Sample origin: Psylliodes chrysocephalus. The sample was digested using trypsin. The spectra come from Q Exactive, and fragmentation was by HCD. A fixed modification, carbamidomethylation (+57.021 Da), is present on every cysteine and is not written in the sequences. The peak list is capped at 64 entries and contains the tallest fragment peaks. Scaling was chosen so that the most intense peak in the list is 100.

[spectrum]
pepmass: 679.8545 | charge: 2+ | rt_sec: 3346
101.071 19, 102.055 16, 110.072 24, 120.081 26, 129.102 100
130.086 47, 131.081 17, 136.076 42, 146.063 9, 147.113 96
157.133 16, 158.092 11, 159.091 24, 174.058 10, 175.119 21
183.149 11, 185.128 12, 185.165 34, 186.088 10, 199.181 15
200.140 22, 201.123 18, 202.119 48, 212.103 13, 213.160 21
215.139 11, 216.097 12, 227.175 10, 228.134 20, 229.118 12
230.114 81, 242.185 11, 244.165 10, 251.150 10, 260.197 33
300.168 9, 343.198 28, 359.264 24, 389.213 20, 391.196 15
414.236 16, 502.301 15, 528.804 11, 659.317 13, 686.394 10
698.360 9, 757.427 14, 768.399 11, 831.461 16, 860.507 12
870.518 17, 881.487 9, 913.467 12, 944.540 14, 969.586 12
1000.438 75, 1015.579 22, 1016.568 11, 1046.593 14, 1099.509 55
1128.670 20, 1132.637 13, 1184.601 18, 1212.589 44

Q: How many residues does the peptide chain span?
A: A total of 11 residues.

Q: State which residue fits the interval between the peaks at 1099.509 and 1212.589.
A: Here the gap is 113.080, a match for leucine or isoleucine (L/I) with its residue mass of 113.084.

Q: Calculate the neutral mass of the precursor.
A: 1357.694 Da. Working: subtract the proton mass 1.00728 from the m/z, then multiply by 2.

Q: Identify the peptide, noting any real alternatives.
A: [Acetyl]-MESLRPEDVLK (very high, 99%)

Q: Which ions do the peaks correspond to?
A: 147.113 y1 | 260.197 y2 | 359.264 y3 | 528.804 y9^2+ | 174.058 b1 | 659.317 b5 | 1000.438 b8 | 1099.509 b9 | 1212.589 b10 | 129.102 y1-H2O | 130.086 y1-NH3 | 242.185 y2-H2O | 146.063 a1 | 1184.601 a10 | 102.055 immonium E

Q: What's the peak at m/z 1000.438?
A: m/z: 1000.438 | Ion: b8 | Description: the first 8 residues (MESLRPED), charge 1+